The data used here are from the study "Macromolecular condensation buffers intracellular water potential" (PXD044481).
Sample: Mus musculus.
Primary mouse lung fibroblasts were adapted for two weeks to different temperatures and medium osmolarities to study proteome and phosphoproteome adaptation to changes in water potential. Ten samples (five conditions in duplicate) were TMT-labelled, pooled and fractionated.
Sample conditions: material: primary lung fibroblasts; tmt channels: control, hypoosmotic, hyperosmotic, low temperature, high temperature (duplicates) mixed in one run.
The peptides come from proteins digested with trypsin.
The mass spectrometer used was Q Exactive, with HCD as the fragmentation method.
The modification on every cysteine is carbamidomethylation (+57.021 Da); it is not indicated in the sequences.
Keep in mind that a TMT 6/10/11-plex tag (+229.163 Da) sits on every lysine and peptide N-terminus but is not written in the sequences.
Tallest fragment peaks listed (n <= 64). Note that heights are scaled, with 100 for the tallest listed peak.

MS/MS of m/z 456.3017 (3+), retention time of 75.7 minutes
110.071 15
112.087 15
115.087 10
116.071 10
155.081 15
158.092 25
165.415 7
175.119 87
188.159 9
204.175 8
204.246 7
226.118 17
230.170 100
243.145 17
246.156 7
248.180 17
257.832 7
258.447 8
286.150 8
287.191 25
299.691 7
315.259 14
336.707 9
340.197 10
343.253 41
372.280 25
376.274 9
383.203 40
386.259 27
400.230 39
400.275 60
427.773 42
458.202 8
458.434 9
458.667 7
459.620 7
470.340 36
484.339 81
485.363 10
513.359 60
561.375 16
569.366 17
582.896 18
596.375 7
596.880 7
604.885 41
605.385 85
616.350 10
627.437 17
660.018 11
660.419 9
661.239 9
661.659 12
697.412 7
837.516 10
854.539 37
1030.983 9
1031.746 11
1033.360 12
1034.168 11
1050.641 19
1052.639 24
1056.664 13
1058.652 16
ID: GLLPKPGAR
Probability: 0.99
Runners-up: none
Formula: C57[13C]8H113N15[15N]2O14; Share of listed intensity explained: 52%; Bond coverage: 6 of 8; Source protein: Solute carrier organic anion transporter family member 2A1 (Slco2a1, Q9EPT5); Residues: 2-10; Organism: Mus musculus; Order not shown by the fragments: P4-K5, P6-G7
Marked peaks: 230.170 tag ion, 175.119 y1, 484.339 b5^2+, 513.359 b3, 400.275 b2, 427.773 y6^2+, 383.203 y4-NH3, 400.230 y4, 854.539 y6, 372.280 a2, 287.191 b1, 158.092 y1-NH3, 226.118 internal PGA, 561.375 b7^2+, 112.087 Imm-R-NH3, 155.081 internal PG, 485.363 a3, 837.516 y6-NH3, 286.150 y3-NH3, 246.156 y2